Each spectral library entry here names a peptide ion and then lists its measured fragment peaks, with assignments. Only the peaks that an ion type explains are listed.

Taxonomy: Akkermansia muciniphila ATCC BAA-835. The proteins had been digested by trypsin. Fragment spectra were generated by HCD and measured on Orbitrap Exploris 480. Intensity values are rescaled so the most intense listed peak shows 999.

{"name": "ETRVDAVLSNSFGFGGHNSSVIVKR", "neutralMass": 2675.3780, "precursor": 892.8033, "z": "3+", "mz_array": [110.071,120.081,175.119,303.214,402.282,515.366,520.304,548.814,577.326,586.799,601.294,650.859,679.370,701.470,752.904,771.399,788.504,796.420,849.791,853.445,884.485,886.796,887.131,888.435,896.958,902.549,944.953,953.496,971.515,979.463,988.470,1038.558,1072.523,1081.525,1085.566,1096.609,1138.063,1138.560,1153.644,1172.592,1187.599,1251.659,1300.722,1319.652,1357.734,1376.686,1523.758,1637.807], "intensity_array": [103,218,304,86,104,76,213,106,202,100,146,131,212,75,105,189,168,65,319,53,186,446,999,124,82,300,109,108,77,72,48,96,53,60,73,121,68,107,247,95,74,51,47,72,155,94,52,59], "ann": ["Imm-H","Imm-F","y1","y2","y3","y4","y9++","y10++","y11++","b11++","b5","y12++","y13++","y6","y14++","b7","y7","y15++","y24+++","y16++","b8","precursor-H2O+++","precursor-NH3+++","y17-NH3++","y17++","y8","b18++","y18++","b9","b19-H2O++","b19++","y20++","b21-H2O++","b21++","b10","y10","b22++","b22++ M+1","y11","b11","b23++","b24++","y12","b12","y13","b13","b14","b16"]}
Reliability: 99%

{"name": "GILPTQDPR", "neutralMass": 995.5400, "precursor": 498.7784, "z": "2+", "mz_array": [101.071,143.118,171.113,175.119,199.108,255.144,272.172,284.198,345.141,357.183,442.193,515.256,616.304,695.350,713.358], "intensity_array": [27,322,269,101,39,27,999,30,17,120,295,35,92,18,685], "ann": ["Imm-Q","a2","b2","y1","internal-PT","y2-NH3","y2","b3","internal-TQD","y6++","internal-PTQD","y4","y5","y6-H2O","y6"]}
Reliability: 99%

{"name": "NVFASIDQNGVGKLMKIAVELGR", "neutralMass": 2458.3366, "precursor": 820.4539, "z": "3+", "mz_array": [120.081,157.134,175.119,185.129,186.124,191.118,214.119,219.113,345.225,361.187,432.227,474.268,573.337,644.375,657.899,700.392,735.939,749.416,757.460,792.962,848.487,857.000,885.560,905.999,914.512,971.048,984.550,1006.053,1014.570,1016.590,1041.568,1050.093,1114.615,1115.113,1123.627,1129.670,1314.798], "intensity_array": [286,57,79,42,999,51,481,51,52,292,59,65,57,160,51,43,80,116,143,77,117,176,80,60,359,184,42,81,531,94,74,485,56,144,792,95,111], "ann": ["Imm-F","internal-IA-CO","y1","internal-IA","a2","internal-FA-CO","b2","internal-FA","y3","b3","b4","y4","y5","y6","y12++","y20+++","y14++","y21+++","y7","y15++","y16-NH3++","y16++","y8","y17-NH3++","y17++","y18++","b19-H2O++","y19-NH3++","y19++","y9","y20-NH3++","y20++","b21++","y21-NH3++","y21++","y10","y12"]}
Reliability: 99%

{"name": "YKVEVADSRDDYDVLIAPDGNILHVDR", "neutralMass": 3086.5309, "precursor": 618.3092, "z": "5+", "mz_array": [102.055,110.071,136.076,157.133,175.119,185.128,209.140,213.087,237.135,290.145,292.166,379.200,384.150,389.215,391.234,402.880,462.257,497.234,519.770,526.274,559.292,559.787,568.296,603.815,639.357,639.799,660.360,752.442,778.847,828.381,884.926,923.506,1135.584], "intensity_array": [60,107,85,45,93,41,50,51,87,42,91,311,66,80,44,40,111,63,125,250,47,79,999,355,252,37,71,52,642,602,354,113,57], "ann": ["Imm-E","Imm-H","Imm-Y","internal-IA-CO","y1","internal-IA","internal-HV-CO","internal-PD","internal-HV","y2","b2","y10+++","internal-PDGN","y3","b3","y11+++","y8++","internal-PDGNI","y9++","y4","y10-H2O++","y10-NH3++","y10++","y11++","y5","b11++","y12++","y6","b13++","b14++","b15++","y8","y10"]}
Reliability: 90%

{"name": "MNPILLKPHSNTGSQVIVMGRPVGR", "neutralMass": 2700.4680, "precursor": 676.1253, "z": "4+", "mz_array": [104.053,110.071,175.119,183.149,211.144,229.064,235.119,242.186,246.091,324.228,411.236,437.313,565.409,598.985,614.854,615.104,631.336,674.034,711.729,728.907,749.424,785.926,786.435,787.120,787.453,819.475,829.443,857.489,897.977,937.988,946.501,1010.551,1067.100], "intensity_array": [274,233,45,336,209,105,59,93,268,198,124,86,53,89,458,597,285,176,149,65,510,79,87,157,434,461,226,44,78,70,999,110,40], "ann": ["Imm-M","Imm-H","y1","internal-PI-CO","internal-PI","b2-NH3","internal-PH","internal-LK","b2","internal-PIL","y4-NH3","internal-PILL","internal-PILLK","y17+++","y23++++","y23++++ M+1","y18+++","y19+++","y20+++","y14++","y21+++","y15++","y15++ M+1","y22+++","y22+++ M+1","y23+++","y16++","y24+++","y17++","y18-NH3++","y18++","y19++","y20++"]}
Reliability: 99%

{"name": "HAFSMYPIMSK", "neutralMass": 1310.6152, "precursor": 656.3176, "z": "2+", "mz_array": [104.053,110.071,129.102,130.086,136.076,147.113,181.109,209.104,234.147,338.160,356.170,365.186,417.685,574.244,575.324,647.315,709.316,737.306,869.422,947.446,956.461,1103.526,1174.563], "intensity_array": [219,999,572,98,181,264,413,957,369,265,148,437,121,175,710,133,108,695,86,287,226,510,255], "ann": ["Imm-M","Imm-H","y1-H2O","y1-NH3","Imm-Y","y1","a2","b2","y2","b3-H2O","b3","y3","b7++","b5","y5","precursor-H2O++","a6","b6","y7","b8","y8","y9","y10"]}
Reliability: 99%